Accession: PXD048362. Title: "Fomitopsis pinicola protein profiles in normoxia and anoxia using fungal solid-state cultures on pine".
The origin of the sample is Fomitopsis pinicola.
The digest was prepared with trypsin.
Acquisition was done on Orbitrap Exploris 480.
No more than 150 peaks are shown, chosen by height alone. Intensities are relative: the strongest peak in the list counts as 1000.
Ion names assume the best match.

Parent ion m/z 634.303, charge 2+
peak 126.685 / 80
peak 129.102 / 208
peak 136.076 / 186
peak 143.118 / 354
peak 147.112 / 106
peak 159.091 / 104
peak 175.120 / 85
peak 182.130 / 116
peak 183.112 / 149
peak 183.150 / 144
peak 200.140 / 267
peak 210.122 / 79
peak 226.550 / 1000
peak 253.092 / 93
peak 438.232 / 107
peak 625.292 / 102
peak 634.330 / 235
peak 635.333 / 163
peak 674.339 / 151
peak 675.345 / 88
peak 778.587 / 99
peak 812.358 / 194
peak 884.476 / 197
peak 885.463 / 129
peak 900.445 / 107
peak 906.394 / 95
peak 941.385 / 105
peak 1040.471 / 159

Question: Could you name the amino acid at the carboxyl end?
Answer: Lysine, written K.

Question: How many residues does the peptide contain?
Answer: 10 amino acid residues.

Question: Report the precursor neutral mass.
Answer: 1266.591 Da. Working: subtract the proton mass 1.00728 from the m/z, then multiply by 2.

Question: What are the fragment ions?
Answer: 147.112 -> y1 +K, 438.232 -> y3 +YQ, 812.358 -> y6 +MNE, 1040.471 -> y8 +VE, 129.102 -> y1-H2O, 210.122 -> b2-H2O, 200.140 -> a2, 625.292 -> prec-H2O^2+, 136.076 -> imm Y

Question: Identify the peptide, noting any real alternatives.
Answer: QVVEMNEYQK, secure, 99%